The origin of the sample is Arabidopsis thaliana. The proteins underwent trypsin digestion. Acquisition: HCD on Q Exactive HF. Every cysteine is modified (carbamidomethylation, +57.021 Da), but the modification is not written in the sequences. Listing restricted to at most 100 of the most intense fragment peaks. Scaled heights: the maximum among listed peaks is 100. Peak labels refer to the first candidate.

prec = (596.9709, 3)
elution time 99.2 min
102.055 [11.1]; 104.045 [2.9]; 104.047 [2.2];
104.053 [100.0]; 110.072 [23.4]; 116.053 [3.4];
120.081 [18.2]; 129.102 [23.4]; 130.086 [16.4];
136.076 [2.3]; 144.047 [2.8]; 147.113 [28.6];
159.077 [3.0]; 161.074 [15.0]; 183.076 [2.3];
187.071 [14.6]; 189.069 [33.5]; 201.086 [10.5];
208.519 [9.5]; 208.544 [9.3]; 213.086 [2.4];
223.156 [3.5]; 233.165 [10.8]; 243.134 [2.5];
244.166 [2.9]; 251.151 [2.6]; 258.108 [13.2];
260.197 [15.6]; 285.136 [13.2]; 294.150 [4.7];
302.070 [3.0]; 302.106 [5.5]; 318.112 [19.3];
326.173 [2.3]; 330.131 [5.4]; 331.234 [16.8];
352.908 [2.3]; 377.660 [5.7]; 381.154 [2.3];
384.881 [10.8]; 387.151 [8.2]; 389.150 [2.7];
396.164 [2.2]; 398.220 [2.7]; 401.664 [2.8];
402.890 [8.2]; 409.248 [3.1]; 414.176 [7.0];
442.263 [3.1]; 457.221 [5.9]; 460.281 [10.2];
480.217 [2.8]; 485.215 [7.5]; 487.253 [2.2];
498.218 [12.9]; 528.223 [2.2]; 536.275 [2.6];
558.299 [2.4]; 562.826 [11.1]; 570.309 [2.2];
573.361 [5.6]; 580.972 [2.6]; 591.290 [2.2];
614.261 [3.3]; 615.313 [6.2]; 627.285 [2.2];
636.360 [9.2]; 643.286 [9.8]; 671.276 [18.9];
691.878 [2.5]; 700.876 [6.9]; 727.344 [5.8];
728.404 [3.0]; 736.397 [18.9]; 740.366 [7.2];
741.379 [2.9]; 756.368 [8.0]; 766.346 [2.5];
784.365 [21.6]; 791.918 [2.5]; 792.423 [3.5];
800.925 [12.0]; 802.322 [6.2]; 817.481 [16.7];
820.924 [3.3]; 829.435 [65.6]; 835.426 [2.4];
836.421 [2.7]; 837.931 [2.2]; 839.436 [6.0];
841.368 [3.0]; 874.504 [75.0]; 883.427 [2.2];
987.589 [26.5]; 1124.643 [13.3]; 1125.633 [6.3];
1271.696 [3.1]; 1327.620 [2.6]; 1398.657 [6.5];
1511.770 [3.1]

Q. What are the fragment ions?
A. 104.053 [imm(M)], 874.504 [y8], 829.435 [y15^2+], 189.069 [b2], 147.113 [y1], 987.589 [y9], 110.072 [imm(H)], 129.102 [y1-H2O], 318.112 [b3], 736.397 [y13^2+], 120.081 [imm(F)], 331.234 [y3], 817.481 [y7], 130.086 [y1-NH3], 260.197 [y2], 161.074 [a2], 187.071 [internal GE], 1124.643 [y10], 258.108 [internal GEA], 285.136 [internal FH], 800.925 [y14^2+], 102.055 [imm(E)], 562.826 [y10^2+], 201.086 [internal EA], 460.281 [y4], 636.360 [y11^2+], 387.151 [internal GEAE], 485.215 [internal AEFH], 414.176 [internal EFH], 700.876 [y12^2+], 802.322 [b7], 573.361 [y5], 330.131 [internal EAE], 792.423 [y14-H2O^2+ iso1], 223.156 [internal HI-CO], 820.924 [y15-NH3^2+], 409.248 [y7^2+], 442.263 [y4-H2O], 159.077 [internal GE-CO], 401.664 [b7^2+], 398.220 [internal FHI], 389.150 [b4], 251.151 [internal HI], 791.918 [y14-H2O^2+], 691.878 [y12-H2O^2+], 243.134 [internal IE], 183.076 [internal EA-H2O], 396.164 [internal EFH-H2O], 591.290 [parent-NH3^3+], 487.253 [internal PFIE]

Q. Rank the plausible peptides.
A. MGEAEFHIGPFIEAIK
Probability correct: 99%

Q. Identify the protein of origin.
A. Protein C2-DOMAIN ABA-RELATED 1 (CAR1, Q9FHP6), residues 83 to 98; number of other genes with the same peptide: 1.